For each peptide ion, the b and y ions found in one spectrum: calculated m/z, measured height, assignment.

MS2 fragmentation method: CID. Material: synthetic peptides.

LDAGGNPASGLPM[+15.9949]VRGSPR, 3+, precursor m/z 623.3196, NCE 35
229.118	6	b2
300.155	4	b3
458.245	19	y8^2
514.787	2	y9^2
528.241	18	b6
543.298	15	y10^2
586.814	11	y11^2
670.859	100	y13^2
671.395	85	y6
696.331	3	b8
727.880	14	y14^2
756.391	8	y15^2
783.363	2	b9
784.902	31	y16^2
820.420	42	y17^2
877.934	13	y18^2
953.469	3	b11

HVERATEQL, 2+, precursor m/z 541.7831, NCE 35
237.135	27	b2
260.160	5	y2
347.685	9	b6^2
366.177	1	b3
412.206	13	b7^2
423.719	2	y7^2
476.236	100	b8^2
490.251	2	y4
522.278	3	b4
593.315	6	b5
694.363	6	b6
717.389	7	y6
823.406	23	b7
846.432	70	y7
945.500	24	y8
951.464	2	b8

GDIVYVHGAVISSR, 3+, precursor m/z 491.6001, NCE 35
173.056	2	b2
175.119	3	y1
231.637	8	y4^2
262.151	4	y2
281.171	4	y5^2
286.140	18	b3
345.201	1	y7^2
349.183	22	y3
385.208	17	b4
392.703	2	b7^2
413.730	10	y8^2
456.732	17	b9^2
462.267	31	y4
463.264	31	y9^2
506.267	39	b10^2
544.796	94	y10^2
548.271	10	b5
561.336	11	y5
562.809	18	b11^2
594.330	100	y11^2
606.325	6	b12^2
632.373	1	y6
647.340	2	b6
649.841	2	b13^2
650.872	42	y12^2
689.394	2	y7
912.457	8	b9
1011.526	8	b10

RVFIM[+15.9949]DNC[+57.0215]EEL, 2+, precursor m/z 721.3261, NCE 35
256.177	2	b2
261.145	2	y2
390.187	2	y3
403.245	6	b3
446.721	3	b7^2
516.329	16	b4
526.736	8	b8^2
550.218	3	y4
591.258	16	b9^2
655.779	100	b10^2
663.365	15	b5
664.261	10	y5
778.392	8	b6
779.288	8	y6
892.435	12	b7
926.323	8	y7
1039.407	4	y8
1052.465	9	b8
1181.508	17	b9
1186.475	3	y9
1310.550	3	b10

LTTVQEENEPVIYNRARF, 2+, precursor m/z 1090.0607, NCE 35
393.224	7	y3
568.322	21	y9^2
663.369	7	y5
672.356	7	b6
689.865	39	y11^2
754.386	54	y12^2
801.399	4	b7
818.908	7	y13^2
826.432	7	y6
882.937	7	y14^2
929.471	7	b16^2
932.471	14	y15^2
939.516	7	y7
982.995	7	y16^2
1007.521	100	b17^2
1033.519	7	y17^2
1044.484	21	b9
1135.637	82	y9
1264.680	7	y10
1378.723	14	y11
1507.765	4	y12
1786.897	7	b15
1857.934	4	b16

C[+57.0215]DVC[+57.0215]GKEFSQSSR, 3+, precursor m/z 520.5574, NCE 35
175.119	7	y1
239.124	1	y4^2
262.151	4	y2
276.065	21	b2
282.640	5	y5^2
349.183	21	y3
356.175	7	y6^2
360.644	3	b6^2
375.133	27	b3
420.696	4	y7^2
425.165	7	b7^2
477.242	30	y4
484.743	30	y8^2
498.699	30	b8^2
513.254	37	y9^2
535.164	7	b4
542.215	5	b9^2
564.274	36	y5
592.185	5	b5
593.269	82	y10^2
606.245	7	b10^2
642.804	100	y11^2
649.761	8	b11^2
693.277	4	b12^2
700.317	16	y12^2
711.342	14	y6
720.280	4	b6
840.385	7	y7
849.323	5	b7
996.391	3	b8

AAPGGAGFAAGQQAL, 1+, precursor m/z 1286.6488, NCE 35
587.315	1	y6
629.304	3	b8
658.352	3	y7
700.341	4	b9
771.378	6	b10
828.400	2	b11
862.442	3	y9
933.479	1	y10
956.458	7	b12
990.500	3	y11
1047.522	2	y12
1084.517	12	b13
1144.575	100	y13
1155.554	19	b14